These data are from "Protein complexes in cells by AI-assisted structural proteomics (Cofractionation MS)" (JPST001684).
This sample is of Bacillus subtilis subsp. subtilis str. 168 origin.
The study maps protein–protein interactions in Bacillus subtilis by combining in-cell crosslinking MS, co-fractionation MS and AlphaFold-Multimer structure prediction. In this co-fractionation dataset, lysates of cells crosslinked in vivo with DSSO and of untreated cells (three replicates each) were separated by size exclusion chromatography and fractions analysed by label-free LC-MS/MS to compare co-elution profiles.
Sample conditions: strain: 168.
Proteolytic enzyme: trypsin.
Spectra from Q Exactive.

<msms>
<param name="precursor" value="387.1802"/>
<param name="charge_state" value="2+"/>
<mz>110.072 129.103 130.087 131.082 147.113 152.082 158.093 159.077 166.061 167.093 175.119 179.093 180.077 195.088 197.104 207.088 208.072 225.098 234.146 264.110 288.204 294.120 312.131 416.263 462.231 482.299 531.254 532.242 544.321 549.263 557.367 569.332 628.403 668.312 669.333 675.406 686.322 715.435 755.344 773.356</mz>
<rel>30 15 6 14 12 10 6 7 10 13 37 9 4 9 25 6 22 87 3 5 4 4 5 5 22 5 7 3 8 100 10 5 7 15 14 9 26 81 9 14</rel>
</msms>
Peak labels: 110.072 -> immonium H, 131.082 -> int(SA-CO), 158.093 -> y1-NH3, 159.077 -> int(SA), 175.119 -> y1, 197.104 -> a2, 207.088 -> b2-H2O, 225.098 -> b2, 294.120 -> b3-H2O, 312.131 -> b3, 462.231 -> y4, 531.254 -> y5-H2O, 532.242 -> y5-NH3, 549.263 -> y5, 668.312 -> y6-H2O, 686.322 -> y6, 773.356 -> precursor
Rank 1: SHSSAER
Confidence: 0.95
Modifications: none
Elemental formula: C29H48N12O13
Precursor error: -0.7 ppm
Cleavages seen: 4 of 6
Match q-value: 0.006
Source protein: Adenylosuccinate lyase (purB, P12047)
Taxon: Bacillus subtilis
Precursor neutral mass: 772.346 Da
Order not shown by the fragments: S4-E6